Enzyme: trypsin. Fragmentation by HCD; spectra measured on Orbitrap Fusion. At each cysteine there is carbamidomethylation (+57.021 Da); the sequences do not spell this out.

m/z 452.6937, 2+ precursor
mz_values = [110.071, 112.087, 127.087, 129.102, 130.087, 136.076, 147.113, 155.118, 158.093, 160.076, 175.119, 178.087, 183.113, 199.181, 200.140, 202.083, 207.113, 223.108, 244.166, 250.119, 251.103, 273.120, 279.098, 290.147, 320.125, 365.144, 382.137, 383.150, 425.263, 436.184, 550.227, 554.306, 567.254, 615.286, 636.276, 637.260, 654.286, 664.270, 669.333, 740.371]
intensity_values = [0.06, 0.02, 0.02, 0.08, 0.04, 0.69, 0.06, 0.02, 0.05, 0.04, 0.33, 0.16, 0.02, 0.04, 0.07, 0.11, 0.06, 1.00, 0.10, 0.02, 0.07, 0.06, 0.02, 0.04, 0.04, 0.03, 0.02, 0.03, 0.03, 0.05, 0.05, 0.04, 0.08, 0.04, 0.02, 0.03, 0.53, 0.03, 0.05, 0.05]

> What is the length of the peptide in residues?
The peptide is 7 residues long.

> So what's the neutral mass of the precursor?
Result 903.373 Da; calc: (m/z − 1.00728) × 2.

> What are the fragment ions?
175.119 = y1; 290.147 = y2; 567.254 = y4; 654.286 = y5; 251.103 = b2; 158.093 = y1-NH3; 273.120 = y2-NH3; 436.184 = y3-NH3; 550.227 = y4-NH3; 636.276 = y5-H2O; 637.260 = y5-NH3; 320.125 = b3-H2O; 223.108 = a2; 202.083 = SN internal; 279.098 = YD internal; 365.144 = YSN internal; 112.087 = imm R-NH3; 136.076 = imm Y

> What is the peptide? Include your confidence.
* SYSNYDR - near certain, 98%
Looks chimeric with: YADEHIR (2+, m/z 452.22): 425.263 = y3; 554.306 = y4; 669.333 = y5; 740.371 = y6